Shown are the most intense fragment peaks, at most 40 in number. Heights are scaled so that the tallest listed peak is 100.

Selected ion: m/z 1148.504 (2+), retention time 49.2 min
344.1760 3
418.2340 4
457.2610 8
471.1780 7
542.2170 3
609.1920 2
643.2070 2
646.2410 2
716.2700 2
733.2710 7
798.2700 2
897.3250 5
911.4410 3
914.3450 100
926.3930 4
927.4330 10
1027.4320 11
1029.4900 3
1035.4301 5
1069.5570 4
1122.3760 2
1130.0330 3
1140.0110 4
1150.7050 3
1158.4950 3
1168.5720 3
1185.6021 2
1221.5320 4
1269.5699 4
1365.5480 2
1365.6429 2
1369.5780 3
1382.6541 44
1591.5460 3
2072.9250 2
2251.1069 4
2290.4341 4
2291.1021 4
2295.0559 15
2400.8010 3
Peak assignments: 914.3450 [y8], 1027.4320 [y9], 1369.5780 [y12], 344.1760 [b3], 457.2610 [b4], 927.4330 [b9], 1269.5699 [b12], 1382.6541 [b13], 897.3250 [y8-NH3], 1365.6429 [b13-NH3], 471.1780 [int PGNSD], 646.2410 [int PDGDFN]
Interpretation: TLEIPGNSDPNMIPDGDFNSY - good
Molecular formula: C99H146N24O37S; Monoisotopic mass: 2295.0001 Da; Backbone bonds with an ion: 5 of 20; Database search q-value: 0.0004; Order not shown by the fragments: T1-E3, P5-D9, P10-M12, P14-Y21

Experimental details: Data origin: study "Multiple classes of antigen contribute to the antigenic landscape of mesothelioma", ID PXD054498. Sample source (organism): Homo sapiens. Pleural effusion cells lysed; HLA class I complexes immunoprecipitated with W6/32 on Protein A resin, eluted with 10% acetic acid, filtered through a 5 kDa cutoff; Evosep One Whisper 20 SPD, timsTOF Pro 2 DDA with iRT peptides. Conditions of this sample: material: pleural effusion cells; clinical group: epithelioid malignant pleural mesothelioma; extract: HLA class I peptides (W6/32 immunoprecipitation). The workflow contained no protease digestion step. The peptides were measured on Bruker Daltonics timsTOF series.